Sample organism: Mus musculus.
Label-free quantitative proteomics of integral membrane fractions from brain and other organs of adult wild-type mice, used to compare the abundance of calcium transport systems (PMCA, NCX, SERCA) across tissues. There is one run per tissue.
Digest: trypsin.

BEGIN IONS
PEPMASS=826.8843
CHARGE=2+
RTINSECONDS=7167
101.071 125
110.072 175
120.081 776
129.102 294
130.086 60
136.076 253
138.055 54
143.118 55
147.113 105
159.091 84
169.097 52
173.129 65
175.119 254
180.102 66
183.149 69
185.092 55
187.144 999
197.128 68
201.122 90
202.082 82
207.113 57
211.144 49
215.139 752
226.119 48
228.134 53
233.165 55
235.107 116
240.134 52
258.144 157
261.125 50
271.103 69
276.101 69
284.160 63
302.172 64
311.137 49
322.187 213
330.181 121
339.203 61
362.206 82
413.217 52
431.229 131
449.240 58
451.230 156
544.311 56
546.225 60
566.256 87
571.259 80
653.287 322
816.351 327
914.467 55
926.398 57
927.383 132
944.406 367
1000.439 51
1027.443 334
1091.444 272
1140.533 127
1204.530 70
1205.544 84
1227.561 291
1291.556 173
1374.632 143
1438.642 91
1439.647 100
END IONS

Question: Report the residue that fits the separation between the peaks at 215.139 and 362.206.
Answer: That is a gap of 147.067, so it matches phenylalanine (F) (residue mass 147.068).

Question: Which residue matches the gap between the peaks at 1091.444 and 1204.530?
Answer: A difference of 113.086 is observed; it matches leucine or isoleucine (L/I), residue mass 113.084.

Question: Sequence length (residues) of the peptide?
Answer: Residue count: 13.

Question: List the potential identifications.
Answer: TLFSLM[Oxidation]QYSDEFR
Estimated confidence: secure, 99%
Could also be: n/a

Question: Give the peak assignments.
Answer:
| m/z | ion |
|---|---|
| 175.119 | y1 +R |
| 322.187 | y2 +F |
| 451.230 | y3 +E |
| 566.256 | y4 +D |
| 653.287 | y5 +S |
| 816.351 | y6 +Y |
| 944.406 | y7 +Q |
| 1091.444 | y8 +M[Oxidation] |
| 546.225 | y8^2 |
| 1204.530 | y9 +L |
| 1291.556 | y10 +S |
| 1438.642 | y11 +F |
| 215.139 | b2 +TL |
| 362.206 | b3 +F |
| 449.240 | b4 +S |
| 926.398 | y7-H2O |
| 927.383 | y7-NH3 |
| 1027.443 | y8-CH4SO |
| 1140.533 | y9-CH4SO |
| 1227.561 | y10-CH4SO |
| 1374.632 | y11-CH4SO |
| 197.128 | b2-H2O |
| 431.229 | b4-H2O |
| 544.311 | b5-H2O |
| 187.144 | a2 |
| 173.129 | internal SL-CO |
| 201.122 | internal SL |
| 207.113 | internal FS-CO |
| 235.107 | internal FS |
| 261.125 | internal LM[Oxidation] |
| 276.101 | internal M[Oxidation]Q |
| 101.071 | immonium Q |
| 120.081 | immonium F |
| 136.076 | immonium Y |
| 1205.544 | y9+i |
| 1439.647 | y11+i |

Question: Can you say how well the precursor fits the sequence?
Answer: The error is -0.7 ppm relative to the theoretical m/z of 826.8849.

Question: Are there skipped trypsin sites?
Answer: No missed cleavages.